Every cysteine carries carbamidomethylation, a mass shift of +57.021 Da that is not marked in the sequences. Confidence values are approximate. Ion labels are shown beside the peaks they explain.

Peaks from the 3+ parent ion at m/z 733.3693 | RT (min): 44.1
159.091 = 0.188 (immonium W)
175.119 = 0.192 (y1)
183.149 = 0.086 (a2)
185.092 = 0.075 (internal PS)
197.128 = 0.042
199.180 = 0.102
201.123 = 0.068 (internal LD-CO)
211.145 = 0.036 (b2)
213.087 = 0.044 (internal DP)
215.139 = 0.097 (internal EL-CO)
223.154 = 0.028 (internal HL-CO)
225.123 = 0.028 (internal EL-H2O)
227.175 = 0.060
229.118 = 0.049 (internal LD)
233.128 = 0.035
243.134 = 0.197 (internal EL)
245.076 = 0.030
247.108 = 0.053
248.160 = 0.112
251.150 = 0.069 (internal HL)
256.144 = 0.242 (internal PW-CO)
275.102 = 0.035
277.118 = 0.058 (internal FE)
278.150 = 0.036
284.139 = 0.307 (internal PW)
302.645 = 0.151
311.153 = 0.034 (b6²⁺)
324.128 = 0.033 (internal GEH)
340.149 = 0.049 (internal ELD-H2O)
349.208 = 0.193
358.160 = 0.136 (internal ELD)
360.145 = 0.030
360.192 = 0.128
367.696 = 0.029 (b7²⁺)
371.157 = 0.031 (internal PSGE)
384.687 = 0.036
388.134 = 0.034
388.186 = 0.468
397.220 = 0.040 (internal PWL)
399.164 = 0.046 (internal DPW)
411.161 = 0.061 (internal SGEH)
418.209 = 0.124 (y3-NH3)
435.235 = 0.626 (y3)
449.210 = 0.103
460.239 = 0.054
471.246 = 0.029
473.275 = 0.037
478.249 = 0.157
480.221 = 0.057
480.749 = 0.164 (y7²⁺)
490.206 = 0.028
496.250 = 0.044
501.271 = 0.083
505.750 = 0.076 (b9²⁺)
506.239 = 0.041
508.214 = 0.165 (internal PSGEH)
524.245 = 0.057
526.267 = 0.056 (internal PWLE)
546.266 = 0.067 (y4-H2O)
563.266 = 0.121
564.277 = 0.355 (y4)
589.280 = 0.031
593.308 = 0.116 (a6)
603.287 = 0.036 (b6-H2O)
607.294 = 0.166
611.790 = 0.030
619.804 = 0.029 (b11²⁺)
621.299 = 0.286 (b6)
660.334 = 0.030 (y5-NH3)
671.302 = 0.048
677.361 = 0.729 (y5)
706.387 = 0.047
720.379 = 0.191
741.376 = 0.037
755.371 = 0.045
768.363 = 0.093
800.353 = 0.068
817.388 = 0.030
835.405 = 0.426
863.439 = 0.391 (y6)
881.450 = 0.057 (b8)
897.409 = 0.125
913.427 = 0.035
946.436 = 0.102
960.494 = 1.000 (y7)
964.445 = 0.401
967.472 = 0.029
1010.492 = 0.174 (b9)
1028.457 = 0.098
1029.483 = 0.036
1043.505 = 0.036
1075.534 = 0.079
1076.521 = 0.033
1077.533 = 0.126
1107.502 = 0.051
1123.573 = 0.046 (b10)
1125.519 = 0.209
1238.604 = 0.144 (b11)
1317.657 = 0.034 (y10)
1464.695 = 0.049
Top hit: IPSGEHLFELDPWLEPYR [0.99]
Cleavages seen: 12 of 17
Organism: Echinococcus multilocularis
Residues whose order the peaks leave open: I1-P2, S3-H6, P16-Y17

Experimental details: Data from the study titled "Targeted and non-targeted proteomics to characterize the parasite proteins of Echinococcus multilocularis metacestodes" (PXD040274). Material from Echinococcus multilocularis was analysed. Recorded for this sample: material: metacestode vesicle tissue; method: nanoLC C18, Q Exactive, data-dependent label-free. Peptides were generated by digestion with trypsin. The spectra were recorded with HCD fragmentation.